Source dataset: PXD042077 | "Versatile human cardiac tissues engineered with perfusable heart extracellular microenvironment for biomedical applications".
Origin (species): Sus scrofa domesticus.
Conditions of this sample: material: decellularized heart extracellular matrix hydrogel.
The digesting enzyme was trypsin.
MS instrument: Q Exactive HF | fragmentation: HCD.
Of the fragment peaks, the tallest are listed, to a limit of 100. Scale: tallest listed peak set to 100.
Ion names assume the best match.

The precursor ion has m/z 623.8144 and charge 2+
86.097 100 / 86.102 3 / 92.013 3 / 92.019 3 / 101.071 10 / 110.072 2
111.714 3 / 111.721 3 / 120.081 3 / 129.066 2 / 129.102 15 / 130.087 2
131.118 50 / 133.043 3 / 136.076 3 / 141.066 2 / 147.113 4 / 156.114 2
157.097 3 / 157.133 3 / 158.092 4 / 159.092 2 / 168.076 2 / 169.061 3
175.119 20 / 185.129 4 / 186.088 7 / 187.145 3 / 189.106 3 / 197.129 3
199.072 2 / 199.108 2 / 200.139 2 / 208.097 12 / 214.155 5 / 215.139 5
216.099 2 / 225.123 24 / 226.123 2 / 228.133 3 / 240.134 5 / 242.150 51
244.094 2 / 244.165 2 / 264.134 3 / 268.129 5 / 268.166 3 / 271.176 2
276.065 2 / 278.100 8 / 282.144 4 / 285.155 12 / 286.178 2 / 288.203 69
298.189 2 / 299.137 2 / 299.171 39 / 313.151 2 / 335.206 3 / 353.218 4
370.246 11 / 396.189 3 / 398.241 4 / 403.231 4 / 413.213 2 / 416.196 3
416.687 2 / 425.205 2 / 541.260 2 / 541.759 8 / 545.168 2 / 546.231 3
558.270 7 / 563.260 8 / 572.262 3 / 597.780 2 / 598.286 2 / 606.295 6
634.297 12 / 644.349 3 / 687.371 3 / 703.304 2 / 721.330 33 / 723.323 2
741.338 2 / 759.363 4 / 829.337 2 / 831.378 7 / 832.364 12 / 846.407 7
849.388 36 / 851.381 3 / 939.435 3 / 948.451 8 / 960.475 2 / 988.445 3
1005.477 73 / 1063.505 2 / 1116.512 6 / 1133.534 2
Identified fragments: {"175.119": "y1+", "288.203": "y2+", "403.231": "y3+", "563.260": "y4+", "634.297": "y5+", "721.330": "y6+", "849.388": "y7+", "948.451": "y8+", "1005.477": "y9+", "1133.534": "y10+", "242.150": "b2+", "299.171": "b3+", "398.241": "b4+", "158.092": "y1-NH3+", "546.231": "y4-NH3+", "831.378": "y7-H2O+", "832.364": "y7-NH3+", "416.196": "y7-H2O++", "416.687": "y7-NH3++", "988.445": "y9-NH3+", "1116.512": "y10-NH3+", "558.270": "y10-H2O++", "225.123": "b2-NH3+", "282.144": "b3-NH3+", "214.155": "a2+", "271.176": "a3+", "370.246": "a4+", "129.102": "GV-CO internal", "157.097": "GV internal", "186.088": "QG internal", "200.139": "VQ-CO internal", "216.099": "QS internal", "228.133": "VQ internal", "276.065": "C(cam)D internal", "285.155": "QGV internal", "413.213": "QGVQ internal", "86.097": "immonium L/I", "101.071": "immonium Q", "133.043": "immonium C(cam)"}
Leading candidate: LQGVQSAC(cam)DLR
ID confidence: very high
Chemical formula: C50H87N17O18S; Calculated monoisotopic mass: 1245.6136 Da; Bonds covered: 10 of 10; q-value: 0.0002